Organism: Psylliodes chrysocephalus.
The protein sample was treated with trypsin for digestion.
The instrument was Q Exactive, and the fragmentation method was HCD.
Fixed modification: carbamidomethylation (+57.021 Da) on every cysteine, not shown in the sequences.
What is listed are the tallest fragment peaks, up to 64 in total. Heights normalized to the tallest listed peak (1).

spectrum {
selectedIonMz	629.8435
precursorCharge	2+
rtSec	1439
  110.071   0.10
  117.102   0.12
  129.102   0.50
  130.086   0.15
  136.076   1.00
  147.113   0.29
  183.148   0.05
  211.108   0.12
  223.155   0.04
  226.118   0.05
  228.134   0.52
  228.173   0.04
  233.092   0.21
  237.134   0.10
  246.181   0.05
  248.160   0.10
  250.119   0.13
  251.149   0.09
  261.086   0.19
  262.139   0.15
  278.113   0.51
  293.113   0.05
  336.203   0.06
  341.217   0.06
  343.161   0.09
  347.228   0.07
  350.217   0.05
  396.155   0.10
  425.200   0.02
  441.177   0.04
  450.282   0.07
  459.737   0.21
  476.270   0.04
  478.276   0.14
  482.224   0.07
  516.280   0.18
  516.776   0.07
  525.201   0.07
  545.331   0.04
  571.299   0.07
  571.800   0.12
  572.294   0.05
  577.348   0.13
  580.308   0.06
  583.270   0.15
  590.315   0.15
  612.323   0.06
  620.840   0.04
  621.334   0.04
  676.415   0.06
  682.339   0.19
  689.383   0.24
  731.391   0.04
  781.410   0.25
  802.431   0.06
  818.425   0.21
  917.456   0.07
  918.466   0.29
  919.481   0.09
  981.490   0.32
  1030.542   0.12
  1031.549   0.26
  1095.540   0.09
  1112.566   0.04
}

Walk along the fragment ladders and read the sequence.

The precursor ion at m/z 629.8435 carries charge 2+, so its neutral mass is 1257.672 Da.

The y ladder begins at 19.018 (water plus a proton) and is read from the C-terminus:
y1 147.113: +128.095 = K
y2 262.139: +115.026 = D
y3 425.200: +163.061 = Y
y4 482.224: +57.024 = G
y5 583.270: +101.046 = T
y6 682.339: +99.069 = V
y7 781.410: +99.071 = V
y8 918.466: +137.056 = H
y9 1031.549: +113.083 = L/I
MH+ minus the last y ion: 227.13 = a gap that fits A + R, or L/I + N, or Q + V (order open)

b ladder (N-terminus first), start = proton (1.007):
b2 228.134: +227.127 = a gap that fits A + R, or L/I + N, or Q + V (order open)
b3 341.217: +113.083 = L/I
b4 478.276: +137.059 = H
b5 577.348: +99.072 = V
b6 676.415: +99.067 = V
b(n) 1112.566: +436.151 = an unread stretch
Last b -> MH+ - H2O (whole peptide): 128.10 = K

Reading, N- to C-terminus: [gap 227.127]LHVVTGYDK (unresolved stretches are given as masses). Read L as L or I.

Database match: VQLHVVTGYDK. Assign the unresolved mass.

- VQ: calculated 227.127, observed 227.127
The whole peptide comes to 1257.672 Da, against 1257.672 measured.

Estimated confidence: confident, 99%
Assigned peaks: immonium H 110.07; y1-18 129.10; y1-17 130.09; immonium Y 136.08; y1 147.11; b2-17 211.11; int LH-28 223.16; b2 228.13; int HV 237.13; int LH 251.15; y2 262.14; int HVV 336.20; b3 341.22; int LHV 350.22; y3 425.20; a4 450.28; y8^2+ 459.74; b4 478.28; y4 482.22; y9^2+ 516.28; y10-18^2+ 571.30; y10-17^2+ 571.80; b5 577.35; y10^2+ 580.31; y5 583.27; precursor-18^2+ 620.84; precursor-17^2+ 621.33; b6 676.42; y6 682.34; y7 781.41; y8 918.47; y9 1031.55; b10-17 1095.54; b10 1112.57